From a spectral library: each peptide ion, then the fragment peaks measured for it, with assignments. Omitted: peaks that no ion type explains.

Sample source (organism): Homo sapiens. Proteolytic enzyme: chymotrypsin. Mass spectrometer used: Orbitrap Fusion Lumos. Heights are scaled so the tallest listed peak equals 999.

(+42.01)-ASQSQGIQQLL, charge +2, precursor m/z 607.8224
• 101.070=553 (imm(Q))
• 114.054=331 (b1)
• 132.101=433 (y1)
• 183.076=168 (b2-H2O)
• 201.085=347 (b2)
• 245.185=751 (y2)
• 311.135=444 (b3-H2O)
• 329.144=445 (b3)
• 355.235=234 (y3-H2O)
• 416.178=424 (b4)
• 583.257=215 (b6-H2O)
• 601.253=999 (b6)
• 696.324=226 (b7-H2O)
• 714.343=308 (b7)
• 952.441=193 (b9-H2O)
• 970.468=369 (b9)
Conf.: 0.99